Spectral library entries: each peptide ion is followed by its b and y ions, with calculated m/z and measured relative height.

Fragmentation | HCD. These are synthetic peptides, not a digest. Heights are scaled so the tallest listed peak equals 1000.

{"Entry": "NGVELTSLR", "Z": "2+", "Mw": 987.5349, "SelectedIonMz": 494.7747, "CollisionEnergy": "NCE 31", "peaks": [[172.07,475,"b2"],[175.12,109,"y1"],[238.65,13,"y4(2+)"],[271.14,373,"b3"],[288.20,32,"y2"],[295.19,3,"y5(2+)"],[359.71,1,"y6(2+)"],[375.24,124,"y3"],[400.18,51,"b4"],[437.75,5,"y8(2+)"],[476.28,327,"y4"],[589.37,330,"y5"],[718.41,1000,"y6"],[817.48,101,"y7"],[874.50,92,"y8"]]}

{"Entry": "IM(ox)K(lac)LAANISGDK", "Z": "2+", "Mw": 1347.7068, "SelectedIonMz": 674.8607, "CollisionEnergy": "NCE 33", "peaks": [[147.11,322,"y1"],[261.13,455,"b2"],[262.14,100,"y2"],[319.16,129,"y3"],[406.19,407,"y4"],[461.24,532,"b3"],[519.28,164,"y5"],[618.32,222,"y11(2+)"],[633.32,183,"y6"],[704.36,490,"y7"],[775.39,1000,"y8"],[888.48,840,"y9"],[1088.59,934,"y10"]]}

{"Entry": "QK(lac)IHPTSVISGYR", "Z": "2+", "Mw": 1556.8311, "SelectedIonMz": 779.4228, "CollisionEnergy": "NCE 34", "peaks": [[175.12,79,"y1"],[329.18,178,"b2"],[338.18,5,"y2"],[395.20,17,"y3"],[442.27,94,"b3"],[482.24,32,"y4"],[490.26,21,"y9(2+)"],[558.79,79,"y10(2+)"],[579.32,48,"b4"],[595.32,35,"y5"],[615.34,9,"y11(2+)"],[694.39,26,"y6"],[715.39,15,"y12(2+)"],[781.42,40,"y7"],[864.46,26,"b7"],[882.47,68,"y8"],[963.53,12,"b8"],[979.52,1000,"y9"],[1076.61,5,"b9"],[1116.58,311,"y10"],[1229.66,158,"y11"],[1429.78,6,"y12"]]}

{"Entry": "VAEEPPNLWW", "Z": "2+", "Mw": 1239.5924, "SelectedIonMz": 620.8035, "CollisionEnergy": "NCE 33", "peaks": [[171.11,1000,"b2"],[205.10,780,"y1"],[300.16,369,"b3"],[391.18,225,"y2"],[429.20,120,"b4"],[737.35,337,"b7"],[812.41,695,"y6"],[850.43,777,"b8"],[1036.51,174,"b9"]]}

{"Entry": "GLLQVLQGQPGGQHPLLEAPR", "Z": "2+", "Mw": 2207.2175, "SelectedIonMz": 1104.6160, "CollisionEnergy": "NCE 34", "peaks": [[171.11,35,"b2"],[175.12,88,"y1"],[272.17,109,"y2"],[284.20,130,"b3"],[343.21,158,"y3"],[412.26,111,"b4"],[472.25,80,"y4"],[511.32,149,"b5"],[585.34,65,"y5"],[624.41,51,"b6"],[636.35,97,"y12(2+)"],[728.89,36,"y14(2+)"],[752.47,37,"b7"],[795.47,406,"y7"],[809.49,23,"b8"],[849.46,23,"y16(2+)"],[898.99,26,"y17(2+)"],[932.53,130,"y8"],[933.52,42,"b18(2+)"],[937.55,29,"b9"],[1060.59,28,"y9"],[1117.61,49,"y10"],[1174.63,69,"y11"],[1271.69,1000,"y12"],[1399.74,99,"y13"],[1413.76,28,"b14"],[1456.77,451,"y14"],[1584.82,202,"y15"],[1697.91,185,"y16"],[1796.98,33,"y17"]]}

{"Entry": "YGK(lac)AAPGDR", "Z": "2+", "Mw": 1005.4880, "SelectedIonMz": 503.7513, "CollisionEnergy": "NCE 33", "peaks": [[175.12,1000,"y1"],[421.21,290,"b3"],[422.22,138,"y8(2+)"],[444.22,507,"y4"],[515.26,459,"y5"],[586.29,823,"y6"],[786.41,169,"y7"],[843.43,303,"y8"]]}

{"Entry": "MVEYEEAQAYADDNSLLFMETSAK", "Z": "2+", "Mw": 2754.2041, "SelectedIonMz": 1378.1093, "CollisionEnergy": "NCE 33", "peaks": [[147.11,196,"y1"],[231.12,547,"b2"],[305.18,335,"y3"],[360.16,467,"b3"],[406.23,212,"y4"],[535.27,452,"y5"],[652.26,206,"b5"],[666.31,857,"y6"],[781.31,200,"b6"],[813.38,1000,"y7"],[926.47,311,"y8"],[1240.62,248,"y11"],[1541.72,274,"y14"],[1775.82,169,"y16"]]}